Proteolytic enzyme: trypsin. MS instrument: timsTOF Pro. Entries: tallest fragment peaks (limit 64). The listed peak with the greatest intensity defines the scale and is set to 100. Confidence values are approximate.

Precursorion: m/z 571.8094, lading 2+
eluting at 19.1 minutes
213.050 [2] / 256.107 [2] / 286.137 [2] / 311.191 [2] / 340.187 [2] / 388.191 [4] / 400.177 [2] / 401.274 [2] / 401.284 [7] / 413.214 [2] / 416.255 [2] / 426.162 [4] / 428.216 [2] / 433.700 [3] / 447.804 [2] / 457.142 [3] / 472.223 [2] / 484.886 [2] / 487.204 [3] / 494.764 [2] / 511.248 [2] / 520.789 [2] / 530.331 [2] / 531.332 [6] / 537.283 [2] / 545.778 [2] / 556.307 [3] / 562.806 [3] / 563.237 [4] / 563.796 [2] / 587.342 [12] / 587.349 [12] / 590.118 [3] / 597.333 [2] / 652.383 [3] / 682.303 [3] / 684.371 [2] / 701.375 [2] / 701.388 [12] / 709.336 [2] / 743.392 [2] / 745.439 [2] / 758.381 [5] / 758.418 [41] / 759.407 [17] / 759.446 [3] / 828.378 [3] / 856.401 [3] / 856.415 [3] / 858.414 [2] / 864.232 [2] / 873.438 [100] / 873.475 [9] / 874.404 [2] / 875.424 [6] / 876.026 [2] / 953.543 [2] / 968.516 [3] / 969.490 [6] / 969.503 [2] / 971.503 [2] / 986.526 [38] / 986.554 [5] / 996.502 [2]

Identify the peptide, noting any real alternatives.
GVLDGNGELIR
Estimated confidence: high

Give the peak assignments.
286.137 → int(LDG)
401.284 → y3
428.216 → y8-H2O++
530.331 → y4
562.806 → precursor-H2O++
587.349 → y5
684.371 → y6-NH3
701.388 → y6
758.418 → y7
856.415 → y8-NH3
873.438 → y8
968.516 → b10
969.503 → y9-NH3
986.526 → y9

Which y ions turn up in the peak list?
y3, y4, y5, y6, y7, y8 and y9.

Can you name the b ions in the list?
b10.

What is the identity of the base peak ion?
You are looking at y8 at m/z 873.438, which corresponds to the last 8 residues (DGNGELIR), charge 1+.